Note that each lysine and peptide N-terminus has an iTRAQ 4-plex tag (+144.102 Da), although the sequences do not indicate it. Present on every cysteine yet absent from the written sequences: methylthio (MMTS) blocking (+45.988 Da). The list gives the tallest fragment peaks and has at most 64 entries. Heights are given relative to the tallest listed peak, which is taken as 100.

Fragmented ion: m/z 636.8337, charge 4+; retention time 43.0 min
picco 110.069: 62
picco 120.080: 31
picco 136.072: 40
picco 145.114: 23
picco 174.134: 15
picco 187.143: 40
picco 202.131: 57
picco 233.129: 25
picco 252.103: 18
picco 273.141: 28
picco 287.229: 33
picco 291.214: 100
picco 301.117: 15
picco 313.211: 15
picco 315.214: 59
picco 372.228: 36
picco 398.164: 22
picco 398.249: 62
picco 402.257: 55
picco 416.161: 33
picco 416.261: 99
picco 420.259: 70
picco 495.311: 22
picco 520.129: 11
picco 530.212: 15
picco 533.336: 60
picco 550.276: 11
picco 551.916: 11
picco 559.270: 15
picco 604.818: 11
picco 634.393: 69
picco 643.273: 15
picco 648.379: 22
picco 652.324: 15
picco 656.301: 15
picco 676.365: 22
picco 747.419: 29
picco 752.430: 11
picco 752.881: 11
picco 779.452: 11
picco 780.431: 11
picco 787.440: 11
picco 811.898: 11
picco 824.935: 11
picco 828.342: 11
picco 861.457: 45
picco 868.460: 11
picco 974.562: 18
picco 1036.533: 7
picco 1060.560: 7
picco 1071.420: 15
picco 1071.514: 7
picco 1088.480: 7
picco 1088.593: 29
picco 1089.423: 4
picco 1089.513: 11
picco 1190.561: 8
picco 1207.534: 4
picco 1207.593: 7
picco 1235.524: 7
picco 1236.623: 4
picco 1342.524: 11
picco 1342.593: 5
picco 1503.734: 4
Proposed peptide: GITPYANLNHYDFPYTLEK 0.99
Mods: only the fixed ones; Chemical formula: C114[13C]6H174N26[15N]2O33; Precursor mass error: +4.6 ppm; Intensity explained: 55%; Bonds covered: 12 of 18; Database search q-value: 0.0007; Stretches of unproven order: P4-A6, H10-D12, F13-Y15
Matched peaks: {"imm H": 110.069, "imm F": 120.080, "a1": 174.134, "b1": 202.131, "y1": 291.214, "b2": 315.214, "b3-H2O": 398.249, "b3": 416.261, "y2": 420.259, "b4-H2O": 495.311, "y3": 533.336, "b10-NH3²⁺": 604.818, "y4": 634.393, "b6": 747.419, "y5-H2O": 779.452, "y5-NH3": 780.431, "b7": 861.457, "b8": 974.562, "b9": 1088.593, "b12": 1503.734}

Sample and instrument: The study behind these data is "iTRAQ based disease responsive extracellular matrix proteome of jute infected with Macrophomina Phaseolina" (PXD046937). Organism(s): Corchorus olitorius. Protein digestion was performed with trypsin. Mass spectrometer used: TripleTOF 6600.